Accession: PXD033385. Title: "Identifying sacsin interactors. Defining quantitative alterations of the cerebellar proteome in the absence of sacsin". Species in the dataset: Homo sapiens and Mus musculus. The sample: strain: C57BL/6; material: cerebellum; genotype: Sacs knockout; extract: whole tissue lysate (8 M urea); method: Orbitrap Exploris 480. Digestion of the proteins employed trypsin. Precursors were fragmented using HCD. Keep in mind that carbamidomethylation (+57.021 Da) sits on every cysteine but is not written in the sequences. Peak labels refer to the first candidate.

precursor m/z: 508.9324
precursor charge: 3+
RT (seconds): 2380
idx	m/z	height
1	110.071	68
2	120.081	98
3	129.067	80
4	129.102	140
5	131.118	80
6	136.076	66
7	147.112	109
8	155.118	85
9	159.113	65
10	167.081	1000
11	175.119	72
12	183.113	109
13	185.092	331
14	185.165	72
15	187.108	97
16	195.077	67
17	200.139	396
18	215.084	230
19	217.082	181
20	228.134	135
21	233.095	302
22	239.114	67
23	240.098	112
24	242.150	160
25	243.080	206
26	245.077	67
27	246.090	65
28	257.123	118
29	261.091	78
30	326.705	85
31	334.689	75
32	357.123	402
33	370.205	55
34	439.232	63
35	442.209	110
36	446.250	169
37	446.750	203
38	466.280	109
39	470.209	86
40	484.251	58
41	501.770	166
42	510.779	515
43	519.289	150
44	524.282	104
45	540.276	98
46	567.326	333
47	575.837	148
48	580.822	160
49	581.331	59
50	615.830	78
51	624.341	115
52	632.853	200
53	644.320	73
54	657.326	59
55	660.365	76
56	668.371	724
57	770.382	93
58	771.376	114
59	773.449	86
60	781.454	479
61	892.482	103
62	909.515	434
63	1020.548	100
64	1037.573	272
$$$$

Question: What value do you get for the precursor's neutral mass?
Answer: (m/z − 1.00728) × 3 = 1523.775 Da.

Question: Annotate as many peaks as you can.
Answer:
y1-H2O+: 129.102
imm(Y): 136.076
y1+: 147.112
internal NI-CO: 200.139
internal NI: 228.134
a2+: 233.095
internal IQ: 242.150
b2-H2O+: 243.080
internal MN: 246.090
internal QQ: 257.123
b2+: 261.091
y5++: 334.689
b3-H2O+: 357.123
internal IQQ: 370.205
y7-H2O++: 446.250
y7-NH3++: 446.750
y3+: 466.280
b4-H2O+: 470.209
internal NIQQ: 484.251
y8-NH3++: 510.779
y8++: 519.289
y4+: 567.326
y9++: 575.837
y10-NH3++: 624.341
y10++: 632.853
y5+: 668.371
y6+: 781.454
y7-NH3+: 892.482
y7+: 909.515
y8-NH3+: 1020.548
y8+: 1037.573

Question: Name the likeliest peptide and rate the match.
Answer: EMNIQQLTTYRK, probability 99%

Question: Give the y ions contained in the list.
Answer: y1, y3, y4, y5, y6, y7, y8, y9 and y10.

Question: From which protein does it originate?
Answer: Calretinin (Calb2, Q08331, Mus musculus), residues 234 to 245.